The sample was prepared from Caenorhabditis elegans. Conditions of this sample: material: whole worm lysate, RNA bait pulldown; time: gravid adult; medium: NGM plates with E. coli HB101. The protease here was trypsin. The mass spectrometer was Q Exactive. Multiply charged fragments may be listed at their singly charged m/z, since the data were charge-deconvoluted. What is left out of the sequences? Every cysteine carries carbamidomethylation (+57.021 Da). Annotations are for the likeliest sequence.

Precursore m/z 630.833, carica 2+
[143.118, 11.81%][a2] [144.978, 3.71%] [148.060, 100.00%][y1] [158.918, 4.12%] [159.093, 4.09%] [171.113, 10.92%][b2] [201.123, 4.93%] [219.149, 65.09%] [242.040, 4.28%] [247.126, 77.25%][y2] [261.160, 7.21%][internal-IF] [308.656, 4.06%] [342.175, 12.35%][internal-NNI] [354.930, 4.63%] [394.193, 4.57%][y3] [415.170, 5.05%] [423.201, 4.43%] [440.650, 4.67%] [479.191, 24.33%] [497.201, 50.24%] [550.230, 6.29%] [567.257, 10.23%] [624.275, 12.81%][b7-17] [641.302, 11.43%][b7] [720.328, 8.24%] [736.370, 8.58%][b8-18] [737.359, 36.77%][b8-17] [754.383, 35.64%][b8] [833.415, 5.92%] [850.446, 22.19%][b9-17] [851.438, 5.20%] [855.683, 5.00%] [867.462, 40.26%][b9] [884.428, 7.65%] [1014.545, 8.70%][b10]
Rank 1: GLGGQNNIIFVE [99%]
Chemical formula: C56H89N15O18
Calculated mass: 1259.6510 Da
Intensity explained: 63%
Backbone bonds with an ion: 6 of 11
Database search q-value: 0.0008
Protein match: AMPK1_CBM domain-containing protein (CELE_F46H5.7, H2L049)
Location: 567-578
Taxon: Caenorhabditis elegans
Neutral mass: 1259.651 Da
Cleavage: one end was not made by the enzyme
Residues the ladder does not order: G1-L2, G3-N7